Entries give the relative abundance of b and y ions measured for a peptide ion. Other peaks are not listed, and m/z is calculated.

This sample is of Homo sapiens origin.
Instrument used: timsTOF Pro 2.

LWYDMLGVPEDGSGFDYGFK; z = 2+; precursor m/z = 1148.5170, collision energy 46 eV
300.171 100 b2
709.301 89 b5
822.385 57 b6
879.407 46 b7
1318.559 52 y12

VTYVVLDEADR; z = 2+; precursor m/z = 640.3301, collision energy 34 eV
201.123 19 b2
290.146 17 y2
361.183 11 y3
364.187 30 b3
463.255 23 b4
490.226 35 y4
562.324 31 b5
605.253 75 y5
675.408 9 b6
718.337 100 y6
790.435 9 b7
817.405 61 y7
916.473 58 y8
919.477 14 b8
1079.537 37 y9
1180.584 14 y10

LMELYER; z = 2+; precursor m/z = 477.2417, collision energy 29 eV
245.132 10 b2
304.162 4 y2
374.174 8 b3
467.225 19 y3
487.258 4 b4
580.309 45 y4
709.352 100 y5
840.392 46 y6

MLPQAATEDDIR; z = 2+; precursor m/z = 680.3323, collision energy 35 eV
245.132 33 b2
288.203 100 y2
403.230 30 y3
470.243 5 b4
518.257 60 y4
541.280 21 b5
612.317 21 b6
647.299 31 y5
713.365 11 b7
748.347 72 y6
819.384 75 y7
890.421 70 y8
1018.480 27 y9
1115.533 28 y10

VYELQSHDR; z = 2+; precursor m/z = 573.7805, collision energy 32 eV
263.139 45 b2
392.182 61 b3
427.205 37 y3
514.237 100 y4
642.295 82 y5
720.356 63 b6
755.379 63 y6
884.422 54 y7

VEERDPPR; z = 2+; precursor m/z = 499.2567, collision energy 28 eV
229.118 3 b2
272.172 7 y2
358.161 3 b3
369.224 93 y3
484.251 5 y4
514.262 3 b4
629.289 100 b5
640.353 2 y5
726.342 4 b6
823.394 5 b7
898.438 3 y7

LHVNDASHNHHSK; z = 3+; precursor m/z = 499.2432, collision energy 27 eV
234.145 51 y2
251.150 16 b2
459.220 100 y8++
508.263 77 y4
573.755 77 y10++
622.306 63 y5
623.290 63 y11++
631.792 96 b11++
675.308 57 b12++
846.397 33 y7
1146.504 51 y10